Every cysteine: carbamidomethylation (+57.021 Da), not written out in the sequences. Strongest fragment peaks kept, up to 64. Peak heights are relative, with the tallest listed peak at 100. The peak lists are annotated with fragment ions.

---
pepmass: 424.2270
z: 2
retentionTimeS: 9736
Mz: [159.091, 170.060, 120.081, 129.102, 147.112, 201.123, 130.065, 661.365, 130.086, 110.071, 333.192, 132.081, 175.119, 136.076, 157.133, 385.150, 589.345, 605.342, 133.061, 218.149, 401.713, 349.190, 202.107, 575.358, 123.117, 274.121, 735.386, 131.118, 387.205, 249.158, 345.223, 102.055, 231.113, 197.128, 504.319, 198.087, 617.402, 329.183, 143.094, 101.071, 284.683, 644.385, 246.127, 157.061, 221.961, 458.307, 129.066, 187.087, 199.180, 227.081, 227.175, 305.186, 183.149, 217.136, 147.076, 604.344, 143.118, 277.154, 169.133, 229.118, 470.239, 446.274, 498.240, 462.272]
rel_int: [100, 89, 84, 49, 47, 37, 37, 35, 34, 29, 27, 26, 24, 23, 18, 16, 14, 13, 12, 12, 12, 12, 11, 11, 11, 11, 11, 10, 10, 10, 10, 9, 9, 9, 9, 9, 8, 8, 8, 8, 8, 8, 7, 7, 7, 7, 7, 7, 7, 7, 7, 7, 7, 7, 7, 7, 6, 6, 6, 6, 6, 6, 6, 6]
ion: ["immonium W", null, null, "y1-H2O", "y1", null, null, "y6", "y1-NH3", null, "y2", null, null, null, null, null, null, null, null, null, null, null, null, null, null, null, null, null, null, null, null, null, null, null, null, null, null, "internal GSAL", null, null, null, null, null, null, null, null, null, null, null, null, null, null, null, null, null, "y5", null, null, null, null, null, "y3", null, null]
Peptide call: WGSALWK, 99%
Formula: C42H58N10O9
Calculated mass: 846.4388 Da
Intensity explained: 29%
Backbone bonds with an ion: 5 of 6
Protein: Tektin bundle-interacting protein 1 (TEKTIP1, A6NCJ1)
Taxon: Homo sapiens

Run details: The sample was obtained from Homo sapiens. Recorded for this sample: material: ejaculated spermatozoa. The peptides come from proteins digested with trypsin. How were the ions fragmented? By HCD.